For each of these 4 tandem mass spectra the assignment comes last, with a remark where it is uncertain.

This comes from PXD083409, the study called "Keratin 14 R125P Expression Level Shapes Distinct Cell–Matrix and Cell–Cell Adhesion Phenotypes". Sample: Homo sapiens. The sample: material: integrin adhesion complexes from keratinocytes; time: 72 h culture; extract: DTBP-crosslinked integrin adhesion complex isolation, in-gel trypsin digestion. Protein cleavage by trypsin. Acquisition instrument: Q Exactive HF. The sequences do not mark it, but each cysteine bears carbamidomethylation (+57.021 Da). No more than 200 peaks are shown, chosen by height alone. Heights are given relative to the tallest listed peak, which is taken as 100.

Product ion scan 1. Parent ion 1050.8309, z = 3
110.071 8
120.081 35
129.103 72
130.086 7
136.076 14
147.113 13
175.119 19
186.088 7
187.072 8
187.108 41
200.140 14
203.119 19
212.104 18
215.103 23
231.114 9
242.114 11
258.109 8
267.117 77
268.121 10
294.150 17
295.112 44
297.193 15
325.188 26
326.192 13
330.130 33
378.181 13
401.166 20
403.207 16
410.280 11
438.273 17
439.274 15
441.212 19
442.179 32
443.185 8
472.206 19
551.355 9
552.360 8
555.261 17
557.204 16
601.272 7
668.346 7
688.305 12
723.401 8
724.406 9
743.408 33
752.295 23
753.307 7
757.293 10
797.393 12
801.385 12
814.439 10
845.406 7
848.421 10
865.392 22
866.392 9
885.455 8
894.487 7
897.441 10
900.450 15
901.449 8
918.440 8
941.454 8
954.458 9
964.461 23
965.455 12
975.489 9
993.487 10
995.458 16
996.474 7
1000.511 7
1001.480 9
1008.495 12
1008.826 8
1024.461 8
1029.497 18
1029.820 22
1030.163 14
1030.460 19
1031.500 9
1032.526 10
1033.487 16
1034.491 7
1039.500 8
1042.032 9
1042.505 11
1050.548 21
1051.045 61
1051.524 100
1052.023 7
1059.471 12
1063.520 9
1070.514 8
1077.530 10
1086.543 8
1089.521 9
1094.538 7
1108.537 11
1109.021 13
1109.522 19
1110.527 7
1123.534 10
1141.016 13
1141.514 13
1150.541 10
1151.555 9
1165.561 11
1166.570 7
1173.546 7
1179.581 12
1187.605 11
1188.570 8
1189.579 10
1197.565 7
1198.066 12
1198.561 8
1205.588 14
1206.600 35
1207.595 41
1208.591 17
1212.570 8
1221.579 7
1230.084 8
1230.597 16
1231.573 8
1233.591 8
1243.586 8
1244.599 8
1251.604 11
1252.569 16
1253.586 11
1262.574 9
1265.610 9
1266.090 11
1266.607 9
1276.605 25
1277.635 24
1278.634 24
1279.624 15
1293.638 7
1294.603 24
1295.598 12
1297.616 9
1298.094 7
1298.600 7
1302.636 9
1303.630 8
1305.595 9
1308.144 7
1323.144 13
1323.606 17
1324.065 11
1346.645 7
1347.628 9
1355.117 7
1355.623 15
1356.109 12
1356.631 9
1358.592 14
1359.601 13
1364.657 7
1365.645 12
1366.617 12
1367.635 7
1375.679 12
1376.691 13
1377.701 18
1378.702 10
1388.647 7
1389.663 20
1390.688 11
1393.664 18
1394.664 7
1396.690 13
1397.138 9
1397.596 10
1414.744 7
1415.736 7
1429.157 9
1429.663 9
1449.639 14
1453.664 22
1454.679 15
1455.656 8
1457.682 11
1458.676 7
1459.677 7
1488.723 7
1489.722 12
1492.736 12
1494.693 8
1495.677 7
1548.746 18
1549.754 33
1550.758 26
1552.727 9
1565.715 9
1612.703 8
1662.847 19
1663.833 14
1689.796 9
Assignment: DVDAAYM(ox)NKVELEAKVDALM(diox)DEINFMK
Confidence: 25%
Other possibilities: DVDAAYM(ox)NKVELEAKVDALMDEINFM(diox)K (confidence 10%)
The peaks do not settle the modification site.
Measured neutral mass: 3149.471 Da
Assigned peaks under the best match:
  147.113 y(1)
  1059.471 y(8)
  1243.586 y(10)
  1358.592 y(11)
  1457.682 y(12)
  1375.679 y(23)^2
  215.103 b(2)
  330.130 b(3)
  401.166 b(4)
  472.206 b(5)
  1024.461 b(9)
  1123.534 b(10)
  1252.569 b(11)
  1365.645 b(12)
  1494.693 b(13)
  1565.715 b(14)
  954.458 b(17)^2
  129.103 y(1)-H2O
  130.086 y(1)-NH3
  941.454 y(16)-NH3^2
  1347.628 b(12)-H2O
  1297.616 b(23)-H2O^2
  1298.094 b(23)-NH3^2
  1355.117 b(24)-NH3^2
  187.108 a(2)
  1029.497 precursor-CH4SO^3
  120.081 imm F
  136.076 imm Y
  1244.599 y(10) 13C
  1298.600 b(23)-NH3^2 13C
  1355.623 b(24)-NH3^2 13C
  1359.601 y(11) 13C
  1458.676 y(12) 13C
  1459.677 y(12) 13C2

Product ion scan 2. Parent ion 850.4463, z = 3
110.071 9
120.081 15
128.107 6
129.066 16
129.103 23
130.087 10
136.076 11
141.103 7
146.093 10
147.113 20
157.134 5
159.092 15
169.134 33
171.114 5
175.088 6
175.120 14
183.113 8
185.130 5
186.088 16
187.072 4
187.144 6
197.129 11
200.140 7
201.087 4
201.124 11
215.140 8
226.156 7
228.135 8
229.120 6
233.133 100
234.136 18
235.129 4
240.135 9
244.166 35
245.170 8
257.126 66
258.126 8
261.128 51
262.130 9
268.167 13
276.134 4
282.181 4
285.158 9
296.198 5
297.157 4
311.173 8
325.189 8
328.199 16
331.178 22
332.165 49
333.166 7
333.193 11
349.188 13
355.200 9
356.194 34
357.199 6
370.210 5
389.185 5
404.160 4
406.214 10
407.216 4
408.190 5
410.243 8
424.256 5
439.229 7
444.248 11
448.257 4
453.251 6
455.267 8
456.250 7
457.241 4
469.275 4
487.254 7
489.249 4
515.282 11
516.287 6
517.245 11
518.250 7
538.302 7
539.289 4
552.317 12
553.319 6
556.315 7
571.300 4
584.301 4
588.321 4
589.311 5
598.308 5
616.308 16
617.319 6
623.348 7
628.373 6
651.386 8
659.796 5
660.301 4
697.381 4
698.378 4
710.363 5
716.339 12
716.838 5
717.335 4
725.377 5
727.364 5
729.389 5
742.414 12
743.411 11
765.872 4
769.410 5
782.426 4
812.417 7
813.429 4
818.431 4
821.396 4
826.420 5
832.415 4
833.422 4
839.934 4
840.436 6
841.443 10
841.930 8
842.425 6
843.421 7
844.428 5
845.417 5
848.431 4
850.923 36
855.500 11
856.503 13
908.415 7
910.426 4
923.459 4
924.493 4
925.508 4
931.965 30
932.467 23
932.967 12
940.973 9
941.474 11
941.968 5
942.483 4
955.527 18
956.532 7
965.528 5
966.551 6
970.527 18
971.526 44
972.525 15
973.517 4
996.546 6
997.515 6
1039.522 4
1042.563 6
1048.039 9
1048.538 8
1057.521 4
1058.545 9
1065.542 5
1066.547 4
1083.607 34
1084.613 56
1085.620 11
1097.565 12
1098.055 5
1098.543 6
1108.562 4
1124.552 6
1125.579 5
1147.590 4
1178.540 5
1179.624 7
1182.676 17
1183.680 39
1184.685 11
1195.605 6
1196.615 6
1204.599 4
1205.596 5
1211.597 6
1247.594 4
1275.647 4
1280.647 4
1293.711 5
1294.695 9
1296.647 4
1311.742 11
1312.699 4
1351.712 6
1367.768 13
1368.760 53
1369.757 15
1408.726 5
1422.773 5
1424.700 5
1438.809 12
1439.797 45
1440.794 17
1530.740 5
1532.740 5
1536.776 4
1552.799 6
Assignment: AGQVVTIWAAGAGATHSPPTDLVW(ox)K
Confidence: 75%
Measured neutral mass: 2548.317 Da
Assigned peaks:
  147.113 y(1)
  349.188 y(2)
  448.257 y(3)
  971.526 y(8)
  1058.545 y(9)
  1195.605 y(10)
  598.308 y(10)^2
  1552.799 y(15)
  812.417 y(16)^2
  940.973 y(18)^2
  997.515 y(19)^2
  1048.039 y(20)^2
  1097.565 y(21)^2
  129.066 b(2)
  257.126 b(3)
  356.194 b(4)
  455.267 b(5)
  556.315 b(6)
  129.103 y(1)-H2O
  130.087 y(1)-NH3
  331.178 y(2)-H2O
  332.165 y(2)-NH3
  589.311 y(10)-H2O^2
  931.965 y(18)-H2O^2
  1039.522 y(20)-NH3^2
  538.302 b(6)-H2O
  539.289 b(6)-NH3
  651.386 b(7)-H2O
  328.199 a(4)
  186.088 int. GAG
  285.158 int. GQV
  110.071 imm H
  159.092 imm W
  258.126 b(3) 13C
  333.166 y(2)-NH3 13C
  357.199 b(4) 13C
  932.467 y(18)-H2O^2 13C
  932.967 y(18)-H2O^2 13C2
  941.474 y(18)^2 13C
  941.968 y(18)^2 13C2
  972.525 y(8) 13C
  1048.538 y(20)^2 13C
  1196.615 y(10) 13C

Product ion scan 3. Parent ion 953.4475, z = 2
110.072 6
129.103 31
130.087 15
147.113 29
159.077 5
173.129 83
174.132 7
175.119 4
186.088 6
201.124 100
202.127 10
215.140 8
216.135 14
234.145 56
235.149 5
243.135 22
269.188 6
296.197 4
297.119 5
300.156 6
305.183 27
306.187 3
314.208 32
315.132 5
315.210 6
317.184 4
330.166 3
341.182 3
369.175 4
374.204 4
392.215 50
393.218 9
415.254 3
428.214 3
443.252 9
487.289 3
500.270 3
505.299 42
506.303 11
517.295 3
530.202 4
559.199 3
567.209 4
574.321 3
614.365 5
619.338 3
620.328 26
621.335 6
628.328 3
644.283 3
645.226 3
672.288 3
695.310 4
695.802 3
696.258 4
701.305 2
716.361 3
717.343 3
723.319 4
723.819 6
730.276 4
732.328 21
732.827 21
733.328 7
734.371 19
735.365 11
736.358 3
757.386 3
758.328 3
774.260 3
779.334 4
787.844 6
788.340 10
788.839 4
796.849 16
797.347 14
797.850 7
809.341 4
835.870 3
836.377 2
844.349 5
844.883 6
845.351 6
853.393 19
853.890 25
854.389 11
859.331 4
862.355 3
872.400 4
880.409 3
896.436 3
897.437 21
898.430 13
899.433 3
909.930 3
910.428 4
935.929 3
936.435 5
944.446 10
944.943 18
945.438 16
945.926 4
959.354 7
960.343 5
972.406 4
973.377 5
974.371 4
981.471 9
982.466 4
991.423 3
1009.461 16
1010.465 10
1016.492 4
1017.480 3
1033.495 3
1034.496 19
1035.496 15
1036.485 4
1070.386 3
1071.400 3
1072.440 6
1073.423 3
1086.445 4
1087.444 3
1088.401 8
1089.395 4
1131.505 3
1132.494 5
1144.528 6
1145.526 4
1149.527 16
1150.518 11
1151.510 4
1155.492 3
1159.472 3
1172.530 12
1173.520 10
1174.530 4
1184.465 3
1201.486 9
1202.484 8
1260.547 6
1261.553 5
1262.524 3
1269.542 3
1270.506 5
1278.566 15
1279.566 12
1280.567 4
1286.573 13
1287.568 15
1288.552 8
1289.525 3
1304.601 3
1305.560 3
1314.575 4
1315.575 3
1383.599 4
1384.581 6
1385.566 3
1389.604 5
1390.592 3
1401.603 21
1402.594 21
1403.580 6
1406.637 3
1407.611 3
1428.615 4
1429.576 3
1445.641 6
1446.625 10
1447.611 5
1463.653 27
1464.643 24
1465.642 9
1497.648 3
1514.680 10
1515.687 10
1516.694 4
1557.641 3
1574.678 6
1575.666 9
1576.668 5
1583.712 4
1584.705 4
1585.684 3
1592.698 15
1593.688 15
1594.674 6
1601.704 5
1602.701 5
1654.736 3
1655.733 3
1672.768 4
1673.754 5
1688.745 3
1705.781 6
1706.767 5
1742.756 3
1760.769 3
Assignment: SLLEGQEDHYNN(deam)LSASK
Confidence: 99%
Explained intensity: 77%
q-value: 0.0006
Source protein: Keratin, type I cytoskeletal 19 (KRT19, P08727)
Residues: 382-398
Taxon: Homo sapiens
Measured neutral mass: 1904.880 Da
Assigned peaks:
  147.113 y(1)
  234.145 y(2)
  305.183 y(3)
  392.215 y(4)
  505.299 y(5)
  620.328 y(6)
  734.371 y(7)
  897.437 y(8)
  1034.496 y(9)
  1149.527 y(10)
  1278.566 y(11)
  1406.637 y(12)
  1463.653 y(13)
  732.328 y(13)^2
  1592.698 y(14)
  796.849 y(14)^2
  1705.781 y(15)
  853.393 y(15)^2
  909.930 y(16)^2
  201.124 b(2)
  314.208 b(3)
  443.252 b(4)
  500.270 b(5)
  628.328 b(6)
  757.386 b(7)
  872.400 b(8)
  1009.461 b(9)
  1172.530 b(10)
  1286.573 b(11)
  1401.603 b(12)
  701.305 b(12)^2
  1514.680 b(13)
  1601.704 b(14)
  1672.768 b(15)
  880.409 b(16)^2
  129.103 y(1)-H2O
  130.087 y(1)-NH3
  216.135 y(2)-H2O
  374.204 y(4)-H2O
  487.289 y(5)-H2O
  716.361 y(7)-H2O
  717.343 y(7)-NH3
  1016.492 y(9)-H2O
  1017.480 y(9)-NH3
  1131.505 y(10)-H2O
  1132.494 y(10)-NH3
  1260.547 y(11)-H2O
  1389.604 y(12)-NH3
  695.310 y(12)-NH3^2
  1445.641 y(13)-H2O
  1446.625 y(13)-NH3
  723.319 y(13)-H2O^2
  723.819 y(13)-NH3^2
  1574.678 y(14)-H2O
  1575.666 y(14)-NH3
  787.844 y(14)-H2O^2
  788.340 y(14)-NH3^2
  1688.745 y(15)-NH3
  844.883 y(15)-NH3^2
  296.197 b(3)-H2O
  1155.492 b(10)-NH3
  1269.542 b(11)-NH3
  1383.599 b(12)-H2O
  1384.581 b(12)-NH3
  1497.648 b(13)-NH3
  1583.712 b(14)-H2O
  1584.705 b(14)-NH3
  1654.736 b(15)-H2O
  1655.733 b(15)-NH3
  1742.756 b(16)-NH3
  173.129 a(2)
  981.471 a(9)
  1144.528 a(10)
  944.446 precursor-H2O^2
  944.943 precursor-NH3^2
  159.077 int. SA
  186.088 int. GQ
  215.140 int. LE-CO
  243.135 int. LE
  297.119 int. EGQ-H2O
  300.156 int. LEG
  315.132 int. EGQ
  428.214 int. LEGQ
  530.202 int. DHYN
  110.072 imm H
  174.132 a(2) 13C
  202.127 b(2) 13C
  235.149 y(2) 13C
  306.187 y(3) 13C
  315.210 b(3) 13C
  393.218 y(4) 13C
  506.303 y(5) 13C
  621.335 y(6) 13C
  732.827 y(13)^2 13C
  733.328 y(13)^2 13C2
  788.839 y(14)-NH3^2 13C
  797.347 y(14)^2 13C
  797.850 y(14)^2 13C2
  853.890 y(15)^2 13C
  854.389 y(15)^2 13C2
  910.428 y(16)^2 13C
  945.438 precursor-NH3^2 13C
  1010.465 b(9) 13C
  1035.496 y(9) 13C
  1145.526 a(10) 13C
  1261.553 y(11)-H2O 13C
  1279.566 y(11) 13C
  1280.567 y(11) 13C2
  1287.568 b(11) 13C
  1515.687 b(13) 13C
  1516.694 b(13) 13C2
  1576.668 y(14)-NH3 13C
  1593.688 y(14) 13C
  1602.701 b(14) 13C

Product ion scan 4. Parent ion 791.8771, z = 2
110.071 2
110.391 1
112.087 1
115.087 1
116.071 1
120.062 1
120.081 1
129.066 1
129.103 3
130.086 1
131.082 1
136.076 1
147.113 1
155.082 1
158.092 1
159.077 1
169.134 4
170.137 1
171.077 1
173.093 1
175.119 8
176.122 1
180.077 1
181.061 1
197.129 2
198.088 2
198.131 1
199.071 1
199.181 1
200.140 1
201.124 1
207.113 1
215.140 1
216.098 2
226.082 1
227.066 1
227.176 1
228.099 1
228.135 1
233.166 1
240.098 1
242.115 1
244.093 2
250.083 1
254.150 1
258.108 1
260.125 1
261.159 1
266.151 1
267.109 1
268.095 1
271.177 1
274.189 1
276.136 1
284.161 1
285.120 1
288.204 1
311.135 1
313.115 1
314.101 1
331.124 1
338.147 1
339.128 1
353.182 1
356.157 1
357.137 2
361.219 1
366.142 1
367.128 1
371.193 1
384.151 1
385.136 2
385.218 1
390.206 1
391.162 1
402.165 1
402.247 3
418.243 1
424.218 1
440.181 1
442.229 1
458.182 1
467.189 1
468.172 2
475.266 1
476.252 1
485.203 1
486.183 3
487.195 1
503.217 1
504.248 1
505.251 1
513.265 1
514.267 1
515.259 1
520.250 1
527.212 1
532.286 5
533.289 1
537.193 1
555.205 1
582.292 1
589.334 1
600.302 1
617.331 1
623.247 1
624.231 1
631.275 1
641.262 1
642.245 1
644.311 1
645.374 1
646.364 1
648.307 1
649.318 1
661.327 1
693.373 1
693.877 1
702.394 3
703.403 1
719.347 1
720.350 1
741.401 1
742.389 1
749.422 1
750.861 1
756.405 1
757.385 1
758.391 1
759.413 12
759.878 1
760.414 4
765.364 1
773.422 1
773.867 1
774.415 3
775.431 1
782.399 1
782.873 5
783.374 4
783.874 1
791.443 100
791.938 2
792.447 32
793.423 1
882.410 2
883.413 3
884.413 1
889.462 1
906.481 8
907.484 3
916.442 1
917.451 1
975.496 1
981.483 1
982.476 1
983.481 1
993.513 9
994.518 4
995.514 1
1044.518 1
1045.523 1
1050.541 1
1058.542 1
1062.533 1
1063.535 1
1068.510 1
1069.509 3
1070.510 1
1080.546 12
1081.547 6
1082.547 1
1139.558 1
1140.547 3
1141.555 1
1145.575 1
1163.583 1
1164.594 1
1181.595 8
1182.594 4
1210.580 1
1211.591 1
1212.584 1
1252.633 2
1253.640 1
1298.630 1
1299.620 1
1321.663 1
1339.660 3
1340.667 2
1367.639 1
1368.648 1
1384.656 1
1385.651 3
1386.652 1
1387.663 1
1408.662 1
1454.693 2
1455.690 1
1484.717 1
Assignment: QSS(fo)ATSSFGGLGGGSVR
Confidence: 55%
Other possibilities: QS(fo)SATSSFGGLGGGSVR (confidence 35%)
The peaks do not settle the modification site.
Source protein: Keratin, type I cytoskeletal 19 (KRT19, P08727)
Residues: 8-24
Taxon: Homo sapiens
Measured neutral mass: 1581.740 Da
Assigned peaks under the best match:
  175.119 y(1)
  274.189 y(2)
  361.219 y(3)
  418.243 y(4)
  475.266 y(5)
  532.286 y(6)
  645.374 y(7)
  702.394 y(8)
  759.413 y(9)
  906.481 y(10)
  993.513 y(11)
  1080.546 y(12)
  1181.595 y(13)
  1252.633 y(14)
  1454.693 y(16)
  216.098 b(2)
  331.124 b(3)
  402.165 b(4)
  158.092 y(1)-NH3
  515.259 y(6)-NH3
  741.401 y(9)-H2O
  742.389 y(9)-NH3
  889.462 y(10)-NH3
  975.496 y(11)-H2O
  1062.533 y(12)-H2O
  1163.583 y(13)-H2O
  582.292 y(13)-H2O^2
  198.088 b(2)-H2O
  199.071 b(2)-NH3
  313.115 b(3)-H2O
  314.101 b(3)-NH3
  384.151 b(4)-H2O
  385.136 b(4)-NH3
  485.203 b(5)-H2O
  486.183 b(5)-NH3
  782.873 precursor-H2O^2
  155.082 int. AT-H2O
  173.093 int. AT
  228.135 int. GGL
  242.115 int. ATS-H2O
  260.125 int. ATS
  112.087 imm R-NH3
  120.081 imm F
  176.122 y(1) 13C
  533.289 y(6) 13C
  703.403 y(8) 13C
  760.414 y(9) 13C
  783.374 precursor-H2O^2 13C
  783.874 precursor-H2O^2 13C2
  907.484 y(10) 13C
  994.518 y(11) 13C
  995.514 y(11) 13C2
  1063.535 y(12)-H2O 13C
  1081.547 y(12) 13C
  1082.547 y(12) 13C2
  1164.594 y(13)-H2O 13C
  1182.594 y(13) 13C
  1253.640 y(14) 13C
  1455.690 y(16) 13C